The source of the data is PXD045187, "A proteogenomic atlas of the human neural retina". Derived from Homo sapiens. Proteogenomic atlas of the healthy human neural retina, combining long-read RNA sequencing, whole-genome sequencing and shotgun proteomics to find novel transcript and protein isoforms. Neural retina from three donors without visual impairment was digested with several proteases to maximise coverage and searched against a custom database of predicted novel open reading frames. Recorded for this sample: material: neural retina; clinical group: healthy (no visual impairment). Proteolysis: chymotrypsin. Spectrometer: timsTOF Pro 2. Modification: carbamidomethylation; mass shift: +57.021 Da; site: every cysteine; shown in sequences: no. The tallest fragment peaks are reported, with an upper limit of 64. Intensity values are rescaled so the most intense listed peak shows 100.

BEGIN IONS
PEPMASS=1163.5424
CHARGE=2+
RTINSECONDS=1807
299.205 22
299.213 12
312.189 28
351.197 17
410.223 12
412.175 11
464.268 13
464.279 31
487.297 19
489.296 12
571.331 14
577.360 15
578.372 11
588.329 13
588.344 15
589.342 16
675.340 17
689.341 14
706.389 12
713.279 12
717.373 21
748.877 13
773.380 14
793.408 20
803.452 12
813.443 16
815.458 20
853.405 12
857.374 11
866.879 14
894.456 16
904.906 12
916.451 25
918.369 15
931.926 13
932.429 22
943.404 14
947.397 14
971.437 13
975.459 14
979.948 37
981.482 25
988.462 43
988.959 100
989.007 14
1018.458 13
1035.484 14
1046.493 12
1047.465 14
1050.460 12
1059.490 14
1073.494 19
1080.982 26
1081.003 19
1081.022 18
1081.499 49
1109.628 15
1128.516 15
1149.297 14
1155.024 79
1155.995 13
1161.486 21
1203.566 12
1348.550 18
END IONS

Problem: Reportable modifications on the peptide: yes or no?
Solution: No.

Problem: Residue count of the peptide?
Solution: Length: 21 residues.

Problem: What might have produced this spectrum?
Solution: LNKMTEAQEDGQSTSELIGQF
How sure: firm, 99%
Runners-up: none

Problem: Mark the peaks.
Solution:
588.33 b5
689.34 y6-NH3
706.39 y6
717.37 b6
793.41 y7
866.88 b16-NH3++
894.46 y8
916.45 b8
931.93 b17++
932.43 b17++ iso1
979.95 b18-NH3++
981.48 y9
988.46 b18++
988.96 b18++ iso1
1081.00 b20++
1081.50 b20++ iso1
1155.02 prec-NH3++

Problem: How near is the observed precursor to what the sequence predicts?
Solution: -4.0 ppm, based on a calculated m/z of 1163.5470.